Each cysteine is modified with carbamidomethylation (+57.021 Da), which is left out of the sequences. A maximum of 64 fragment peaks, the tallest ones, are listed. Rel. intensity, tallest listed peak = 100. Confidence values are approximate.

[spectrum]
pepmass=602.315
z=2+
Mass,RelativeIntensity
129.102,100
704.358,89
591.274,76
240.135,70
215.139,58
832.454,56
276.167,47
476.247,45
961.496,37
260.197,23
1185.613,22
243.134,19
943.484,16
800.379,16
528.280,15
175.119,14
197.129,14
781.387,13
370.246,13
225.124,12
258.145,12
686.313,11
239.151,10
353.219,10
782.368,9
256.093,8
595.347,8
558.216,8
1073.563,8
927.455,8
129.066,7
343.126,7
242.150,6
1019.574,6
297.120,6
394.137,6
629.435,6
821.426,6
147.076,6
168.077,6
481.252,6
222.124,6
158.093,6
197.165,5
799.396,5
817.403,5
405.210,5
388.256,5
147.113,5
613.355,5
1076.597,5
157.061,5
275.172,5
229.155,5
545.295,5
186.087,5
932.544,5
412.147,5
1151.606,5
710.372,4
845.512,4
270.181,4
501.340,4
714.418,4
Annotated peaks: {"y1-NH3": 158.093, "y1": 175.119, "a2": 215.139, "b2-H2O": 225.124, "int EK-H2O": 240.135, "b2": 243.134, "int EK": 258.145, "y2": 276.167, "y3": 405.210, "y4": 476.247, "y8++": 481.252, "y5": 591.274, "b5-H2O": 595.347, "b5": 613.355, "y6": 704.358, "b6-H2O": 710.372, "y7": 832.454, "y8-H2O": 943.484, "y8": 961.496}
Ranked matches:
  ELEKIDAETR, probability 0.99
Mods: none
Formula: C50H86N14O20
Bonds covered: 8 of 9
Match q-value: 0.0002
Protein's organism: Caenorhabditis elegans
Observed mass: 1202.615 Da
Cleavage: one end was not made by the enzyme
Order not fixed by the main ion series: E1-L2

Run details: Sample origin: Caenorhabditis elegans. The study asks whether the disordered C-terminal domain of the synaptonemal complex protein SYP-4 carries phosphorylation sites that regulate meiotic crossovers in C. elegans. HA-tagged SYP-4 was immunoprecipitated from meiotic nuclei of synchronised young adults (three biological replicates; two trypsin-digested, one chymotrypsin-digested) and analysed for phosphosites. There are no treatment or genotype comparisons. Sample details: strain: syp-4::ha(ie29); gfp::cosa-1(meIs8); genotype: HA-tagged SYP-4, GFP-tagged COSA-1; material: meiotic nuclei from germline; time: young adult (48 hours after L1); medium: peptone-enriched nematode growth medium with E. coli OP50; treatment: bait: anti-HA antibody (SYP-4::HA); extract: anti-HA immunoprecipitation, in-gel digestion. The proteins were cleaved with chymotrypsin.